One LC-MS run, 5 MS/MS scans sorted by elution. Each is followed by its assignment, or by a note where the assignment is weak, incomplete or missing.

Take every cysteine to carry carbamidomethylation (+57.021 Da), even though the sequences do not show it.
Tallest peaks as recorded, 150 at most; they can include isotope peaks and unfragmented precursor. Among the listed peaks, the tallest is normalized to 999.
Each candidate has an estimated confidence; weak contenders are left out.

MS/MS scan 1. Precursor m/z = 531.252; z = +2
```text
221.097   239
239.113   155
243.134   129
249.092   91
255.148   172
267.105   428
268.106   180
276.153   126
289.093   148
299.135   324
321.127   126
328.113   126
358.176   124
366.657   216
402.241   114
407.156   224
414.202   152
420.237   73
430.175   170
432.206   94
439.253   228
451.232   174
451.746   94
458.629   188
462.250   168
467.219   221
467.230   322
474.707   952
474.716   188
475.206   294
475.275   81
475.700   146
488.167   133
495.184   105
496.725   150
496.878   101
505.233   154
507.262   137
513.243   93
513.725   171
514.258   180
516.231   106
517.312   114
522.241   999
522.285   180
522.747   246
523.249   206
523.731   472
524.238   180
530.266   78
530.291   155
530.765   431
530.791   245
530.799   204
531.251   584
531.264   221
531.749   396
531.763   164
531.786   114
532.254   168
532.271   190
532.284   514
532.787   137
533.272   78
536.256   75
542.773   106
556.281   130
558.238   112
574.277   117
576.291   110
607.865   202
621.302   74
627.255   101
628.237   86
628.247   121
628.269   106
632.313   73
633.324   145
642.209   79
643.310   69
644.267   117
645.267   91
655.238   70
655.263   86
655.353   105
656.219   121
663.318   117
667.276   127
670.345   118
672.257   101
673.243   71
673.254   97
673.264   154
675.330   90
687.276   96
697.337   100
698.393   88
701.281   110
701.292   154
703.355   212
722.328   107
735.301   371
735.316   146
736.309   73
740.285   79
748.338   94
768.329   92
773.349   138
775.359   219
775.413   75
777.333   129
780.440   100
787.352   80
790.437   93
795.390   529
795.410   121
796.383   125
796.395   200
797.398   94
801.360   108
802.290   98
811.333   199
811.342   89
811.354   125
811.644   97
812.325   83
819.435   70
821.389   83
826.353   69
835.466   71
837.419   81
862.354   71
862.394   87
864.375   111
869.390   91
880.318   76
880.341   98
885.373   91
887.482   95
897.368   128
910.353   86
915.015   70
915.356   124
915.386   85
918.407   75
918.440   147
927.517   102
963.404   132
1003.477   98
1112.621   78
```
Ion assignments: no ion series assigned
Proposed peptides: none found

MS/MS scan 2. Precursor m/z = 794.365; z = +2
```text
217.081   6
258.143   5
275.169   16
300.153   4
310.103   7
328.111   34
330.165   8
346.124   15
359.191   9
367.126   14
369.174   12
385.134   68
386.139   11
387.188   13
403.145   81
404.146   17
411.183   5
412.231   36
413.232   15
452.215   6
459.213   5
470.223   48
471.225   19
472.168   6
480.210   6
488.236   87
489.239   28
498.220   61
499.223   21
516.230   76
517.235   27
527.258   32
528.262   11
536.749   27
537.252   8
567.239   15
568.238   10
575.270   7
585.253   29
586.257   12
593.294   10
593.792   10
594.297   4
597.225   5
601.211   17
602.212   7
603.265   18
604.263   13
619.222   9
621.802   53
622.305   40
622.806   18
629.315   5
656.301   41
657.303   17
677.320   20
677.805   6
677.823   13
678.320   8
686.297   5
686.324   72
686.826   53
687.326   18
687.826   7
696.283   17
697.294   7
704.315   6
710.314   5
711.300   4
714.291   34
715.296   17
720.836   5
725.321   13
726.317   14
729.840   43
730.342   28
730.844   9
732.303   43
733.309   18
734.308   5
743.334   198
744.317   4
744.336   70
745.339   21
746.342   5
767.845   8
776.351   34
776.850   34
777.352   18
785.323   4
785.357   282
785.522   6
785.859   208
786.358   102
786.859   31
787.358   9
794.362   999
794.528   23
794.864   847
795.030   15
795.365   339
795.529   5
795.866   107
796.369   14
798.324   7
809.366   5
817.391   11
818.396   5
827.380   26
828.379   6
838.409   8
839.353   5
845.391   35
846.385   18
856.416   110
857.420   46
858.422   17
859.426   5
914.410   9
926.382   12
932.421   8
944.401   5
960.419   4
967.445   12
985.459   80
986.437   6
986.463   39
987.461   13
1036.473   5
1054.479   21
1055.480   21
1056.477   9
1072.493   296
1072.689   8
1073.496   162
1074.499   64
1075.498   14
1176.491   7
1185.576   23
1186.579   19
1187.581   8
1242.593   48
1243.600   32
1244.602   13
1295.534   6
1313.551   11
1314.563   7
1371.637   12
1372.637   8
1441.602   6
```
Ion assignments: no ion series assigned
Proposed peptides: not identified

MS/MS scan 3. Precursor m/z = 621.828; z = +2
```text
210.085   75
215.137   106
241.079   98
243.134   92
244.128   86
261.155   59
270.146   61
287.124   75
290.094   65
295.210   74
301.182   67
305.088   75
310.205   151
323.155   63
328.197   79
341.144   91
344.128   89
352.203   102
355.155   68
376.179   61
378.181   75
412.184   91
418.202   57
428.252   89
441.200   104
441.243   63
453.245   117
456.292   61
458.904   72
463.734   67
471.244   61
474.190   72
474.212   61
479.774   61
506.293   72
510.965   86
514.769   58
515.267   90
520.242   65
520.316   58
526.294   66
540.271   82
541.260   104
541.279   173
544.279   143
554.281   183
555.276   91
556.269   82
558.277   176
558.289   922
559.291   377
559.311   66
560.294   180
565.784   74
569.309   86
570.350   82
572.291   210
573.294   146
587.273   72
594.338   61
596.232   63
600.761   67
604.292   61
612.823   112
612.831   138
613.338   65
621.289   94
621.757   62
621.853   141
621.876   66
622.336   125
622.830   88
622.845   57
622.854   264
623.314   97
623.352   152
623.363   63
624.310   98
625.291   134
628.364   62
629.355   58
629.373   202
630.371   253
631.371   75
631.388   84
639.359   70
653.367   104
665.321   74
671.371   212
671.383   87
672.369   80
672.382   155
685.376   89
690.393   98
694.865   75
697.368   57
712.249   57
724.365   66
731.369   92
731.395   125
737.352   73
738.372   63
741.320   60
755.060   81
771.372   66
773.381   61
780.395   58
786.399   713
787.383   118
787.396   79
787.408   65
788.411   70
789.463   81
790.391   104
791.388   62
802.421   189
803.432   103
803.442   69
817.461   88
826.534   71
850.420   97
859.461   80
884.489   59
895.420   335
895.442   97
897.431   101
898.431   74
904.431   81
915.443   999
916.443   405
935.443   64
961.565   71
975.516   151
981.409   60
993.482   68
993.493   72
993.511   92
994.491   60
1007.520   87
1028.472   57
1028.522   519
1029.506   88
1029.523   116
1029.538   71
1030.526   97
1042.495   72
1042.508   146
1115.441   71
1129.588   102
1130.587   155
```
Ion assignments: no ion series assigned
Proposed peptides: unknown

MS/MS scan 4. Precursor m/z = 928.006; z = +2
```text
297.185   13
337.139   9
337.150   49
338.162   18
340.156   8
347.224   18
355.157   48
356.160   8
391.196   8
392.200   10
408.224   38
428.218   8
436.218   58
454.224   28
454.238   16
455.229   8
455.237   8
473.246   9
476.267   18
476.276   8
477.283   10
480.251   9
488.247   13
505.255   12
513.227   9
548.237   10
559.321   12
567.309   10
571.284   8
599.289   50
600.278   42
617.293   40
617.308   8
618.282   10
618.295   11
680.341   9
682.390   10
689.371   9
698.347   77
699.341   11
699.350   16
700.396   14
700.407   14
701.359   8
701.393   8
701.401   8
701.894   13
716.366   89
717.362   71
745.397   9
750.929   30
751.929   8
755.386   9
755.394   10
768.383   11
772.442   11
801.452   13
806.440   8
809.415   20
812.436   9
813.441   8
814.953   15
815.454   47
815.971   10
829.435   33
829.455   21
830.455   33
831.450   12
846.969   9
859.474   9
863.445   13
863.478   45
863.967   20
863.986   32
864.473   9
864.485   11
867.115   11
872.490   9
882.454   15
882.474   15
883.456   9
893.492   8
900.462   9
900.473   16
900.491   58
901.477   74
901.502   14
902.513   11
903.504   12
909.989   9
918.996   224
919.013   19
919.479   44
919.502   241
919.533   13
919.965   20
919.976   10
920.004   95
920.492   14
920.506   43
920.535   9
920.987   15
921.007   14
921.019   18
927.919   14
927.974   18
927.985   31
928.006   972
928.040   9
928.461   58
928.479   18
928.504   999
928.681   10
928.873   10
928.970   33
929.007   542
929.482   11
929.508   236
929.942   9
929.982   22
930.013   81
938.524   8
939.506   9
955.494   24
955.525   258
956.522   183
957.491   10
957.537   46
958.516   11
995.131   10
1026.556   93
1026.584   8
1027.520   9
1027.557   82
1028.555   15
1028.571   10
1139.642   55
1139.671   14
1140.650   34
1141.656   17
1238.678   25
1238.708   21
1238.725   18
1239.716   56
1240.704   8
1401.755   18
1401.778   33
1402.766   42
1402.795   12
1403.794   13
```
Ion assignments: no ion series assigned
Proposed peptides: unknown

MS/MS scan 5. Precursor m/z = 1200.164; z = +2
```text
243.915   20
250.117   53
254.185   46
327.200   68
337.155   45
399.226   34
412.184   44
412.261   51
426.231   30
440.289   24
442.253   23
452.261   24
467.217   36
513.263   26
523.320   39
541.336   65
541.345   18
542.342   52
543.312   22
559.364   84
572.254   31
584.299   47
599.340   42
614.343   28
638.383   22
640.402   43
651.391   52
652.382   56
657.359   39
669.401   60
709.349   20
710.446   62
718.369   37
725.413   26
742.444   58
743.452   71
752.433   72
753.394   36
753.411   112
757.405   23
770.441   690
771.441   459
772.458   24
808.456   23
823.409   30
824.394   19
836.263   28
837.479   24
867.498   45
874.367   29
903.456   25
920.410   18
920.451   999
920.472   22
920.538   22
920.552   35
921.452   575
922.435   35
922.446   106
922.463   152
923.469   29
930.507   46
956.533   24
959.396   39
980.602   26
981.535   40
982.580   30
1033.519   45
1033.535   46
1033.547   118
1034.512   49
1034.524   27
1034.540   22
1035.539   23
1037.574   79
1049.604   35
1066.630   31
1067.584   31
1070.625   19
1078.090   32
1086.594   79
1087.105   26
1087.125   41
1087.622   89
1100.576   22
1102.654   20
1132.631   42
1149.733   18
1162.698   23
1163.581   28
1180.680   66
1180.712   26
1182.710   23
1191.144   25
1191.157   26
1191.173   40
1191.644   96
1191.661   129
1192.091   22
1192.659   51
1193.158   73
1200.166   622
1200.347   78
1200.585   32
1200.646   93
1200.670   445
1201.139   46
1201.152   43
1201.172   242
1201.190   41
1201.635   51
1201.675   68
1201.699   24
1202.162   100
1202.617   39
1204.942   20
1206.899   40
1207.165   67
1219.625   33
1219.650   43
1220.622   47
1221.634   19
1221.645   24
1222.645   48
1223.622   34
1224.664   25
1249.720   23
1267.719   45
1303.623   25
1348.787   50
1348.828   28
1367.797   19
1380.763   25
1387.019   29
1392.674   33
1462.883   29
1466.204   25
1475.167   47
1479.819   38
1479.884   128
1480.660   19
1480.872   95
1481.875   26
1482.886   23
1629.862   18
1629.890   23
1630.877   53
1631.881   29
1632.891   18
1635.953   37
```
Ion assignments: no ion series assigned
Proposed peptides: not identified

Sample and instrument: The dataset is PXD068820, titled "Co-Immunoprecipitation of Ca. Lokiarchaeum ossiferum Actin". The sample originates from Candidatus Lokiarchaeum ossiferum. Conditions of this sample: material: formaldehyde-crosslinked cell lysate; treatment: IgG beads (control); extract: immunoprecipitation, on-bead digest. The proteins were cleaved with trypsin. Acquisition was done on timsTOF HT.